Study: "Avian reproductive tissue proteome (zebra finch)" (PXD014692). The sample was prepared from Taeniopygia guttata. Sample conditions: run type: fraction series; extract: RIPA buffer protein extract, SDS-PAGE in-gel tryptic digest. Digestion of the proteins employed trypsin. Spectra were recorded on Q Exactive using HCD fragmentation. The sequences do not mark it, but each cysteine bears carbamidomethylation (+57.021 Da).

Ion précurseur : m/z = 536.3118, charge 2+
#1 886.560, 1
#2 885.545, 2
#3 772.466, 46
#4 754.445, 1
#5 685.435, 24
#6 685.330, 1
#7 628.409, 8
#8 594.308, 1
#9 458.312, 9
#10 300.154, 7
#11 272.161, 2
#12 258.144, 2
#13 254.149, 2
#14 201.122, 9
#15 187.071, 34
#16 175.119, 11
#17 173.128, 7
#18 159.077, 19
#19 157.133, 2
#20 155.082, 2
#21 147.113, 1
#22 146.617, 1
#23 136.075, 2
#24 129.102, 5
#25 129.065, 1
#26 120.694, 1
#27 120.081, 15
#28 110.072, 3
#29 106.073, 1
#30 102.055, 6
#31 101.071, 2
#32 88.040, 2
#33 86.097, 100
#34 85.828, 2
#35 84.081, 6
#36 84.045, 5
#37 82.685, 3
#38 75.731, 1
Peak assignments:
175.119 → y(1) +R
458.312 → y(4) +GLL
628.409 → y(6) +GL
685.435 → y(7) +G
772.466 → y(8) +S
885.545 → y(9) +L
187.071 → b(2) +DA
300.154 → b(3) +L
88.040 → a(1)
159.077 → a(2)
272.161 → a(3)
173.128 → int. LS-CO
201.122 → int. LS
258.144 → int. LSG
86.097 → imm. L/I
Top candidate: DALSGGLGLLR, 99%
Precursor error: +0.6 ppm | Matched intensity: 81% | Cleavages seen: 6 of 10 | Protein match: Metadherin (MTDH, A0A674HF92) | Protein's organism: Taeniopygia guttata | Neutral mass: 1070.609 Da | Residues whose order the peaks leave open: D1-A2, G6-L7, G8-L10